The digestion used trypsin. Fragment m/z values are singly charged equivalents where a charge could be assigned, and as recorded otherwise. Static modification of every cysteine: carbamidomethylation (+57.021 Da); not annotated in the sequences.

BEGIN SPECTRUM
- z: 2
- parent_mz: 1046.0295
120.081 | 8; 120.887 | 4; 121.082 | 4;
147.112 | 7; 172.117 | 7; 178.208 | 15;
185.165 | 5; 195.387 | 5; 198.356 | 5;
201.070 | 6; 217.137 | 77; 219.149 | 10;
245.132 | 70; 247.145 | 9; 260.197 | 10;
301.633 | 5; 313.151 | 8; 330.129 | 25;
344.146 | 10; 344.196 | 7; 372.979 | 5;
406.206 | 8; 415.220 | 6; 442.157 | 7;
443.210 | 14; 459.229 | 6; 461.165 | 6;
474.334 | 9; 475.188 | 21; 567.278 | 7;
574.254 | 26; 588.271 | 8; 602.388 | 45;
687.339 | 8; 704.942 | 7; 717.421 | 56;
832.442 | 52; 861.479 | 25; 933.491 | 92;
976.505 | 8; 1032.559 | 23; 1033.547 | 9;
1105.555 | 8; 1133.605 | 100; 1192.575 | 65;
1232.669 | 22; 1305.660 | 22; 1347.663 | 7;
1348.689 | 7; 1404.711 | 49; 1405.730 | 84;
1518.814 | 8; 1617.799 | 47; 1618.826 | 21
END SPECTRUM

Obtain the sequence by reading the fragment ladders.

Precursor m/z = 1046.0295, charge = 2+, neutral mass = 2090.044 Da.

The y series is read from the C-terminus and starts from water plus a proton (19.018):
y1 147.112: +128.094 = K
y2 260.197: +113.085 = L/I
y4 474.334: +214.137 = a gap that could be L/I + T
y? 602.388: +128.054 = a gap that could be Q, or A + G
y? 717.421: +115.033 = D
y? 832.442: +115.021 = tentatively D
y? 933.491: +101.049 = T
y? 1032.559: +99.068 = V
y? 1133.605: +101.046 = T
y? 1232.669: +99.064 = V
y? 1404.711: +172.042 = a gap that could be D + G
End of the y ladder to MH+: 686.34 = residues not identified by this step

b ladder (N-terminus first), start = proton (1.007):
b2 245.132: +244.125 = a gap that could be F + P, or L/I + M
b3 344.196: +99.064 = V
b4 459.229: +115.033 = D
b5 574.254: +115.025 = D
b6 687.339: +113.085 = L/I

So far the sequence reads [244.125]VDDL[172.042]VTVT[115.021]D[128.054][214.137]LK, with masses in place of the unread parts. Each L may be isoleucine.

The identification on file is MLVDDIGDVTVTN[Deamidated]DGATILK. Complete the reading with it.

The gap of 244.125 is ML, calculated 244.125.
The gap of 172.042 is GD, calculated 172.048.
The gap of 115.021 is N[Deamidated], calculated 115.027.
The gap of 128.054 is GA, calculated 128.059.
The gap of 214.137 is TI, calculated 214.132.
Its calculated mass is 2090.045 Da, and the precursor gives 2090.044.

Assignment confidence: 99%
Fragment annotation:
* 147.112 = y1
* 260.197 = y2
* 474.334 = y4
* 602.388 = y6
* 717.421 = y7
* 832.442 = y8
* 933.491 = y9
* 1032.559 = y10
* 1133.605 = y11
* 1232.669 = y12
* 1404.711 = y14
* 245.132 = b2
* 344.196 = b3
* 459.229 = b4
* 574.254 = b5
* 687.339 = b6
* 217.137 = a2
* 330.129 = internal VDD
* 344.146 = internal DDI
* 415.220 = internal DVTV